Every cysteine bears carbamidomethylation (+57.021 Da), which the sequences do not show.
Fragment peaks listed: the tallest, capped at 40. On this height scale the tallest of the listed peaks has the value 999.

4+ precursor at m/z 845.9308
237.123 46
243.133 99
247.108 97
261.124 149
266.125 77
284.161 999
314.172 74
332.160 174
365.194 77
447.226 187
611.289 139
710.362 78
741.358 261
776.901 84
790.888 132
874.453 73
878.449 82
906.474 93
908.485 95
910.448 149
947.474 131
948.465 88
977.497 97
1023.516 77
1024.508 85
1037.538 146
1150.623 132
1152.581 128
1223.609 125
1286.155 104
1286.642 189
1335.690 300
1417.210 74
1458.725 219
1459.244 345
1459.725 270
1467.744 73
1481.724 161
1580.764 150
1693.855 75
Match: TNIESLHLELSEDVLAEIEAVHQVYTYPAP
Match confidence: 90%
PTMs: none
Molecular formula: C152H234N36O51
Calculated mass: 3379.6824 Da
Error: +3.5 ppm
Share of listed intensity explained: 70%
Cleavages seen: 12 of 29
Protein: Protein tas (tas, P0A9T4)
Observed mass: 3379.694 Da
Residues whose order the peaks leave open: T1-L8, S11-D13, A16-E17, I18-Q23, P28-P30
Fragment ions: internal IE = 243.133, internal YP = 261.124, internal HQ = 266.125, y3 = 284.161, internal LAE = 314.172, internal YPA = 332.160, internal VHQ = 365.194, y4 = 447.226, b13^2+ = 741.358, b14^2+ = 790.888, b16-17^2+ = 874.453, b8 = 908.485, b17^2+ = 947.474, b9 = 1037.538, b10 = 1150.623, b23^2+ = 1286.155, b24^2+ = 1335.690, b25^2+ = 1417.210, b26-18^2+ = 1458.725, b26-17^2+ = 1459.244, b26^2+ = 1467.744, b13 = 1481.724, b14 = 1580.764, b15 = 1693.855

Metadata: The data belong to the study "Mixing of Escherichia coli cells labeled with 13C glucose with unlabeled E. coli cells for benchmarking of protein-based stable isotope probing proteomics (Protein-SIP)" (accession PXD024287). Organism of origin: Escherichia coli. Sample conditions: strain: K-12; material: cell pellet; medium: M9 minimal medium with glucose. Digest: trypsin. MS instrument: Q Exactive Plus | fragmentation: HCD.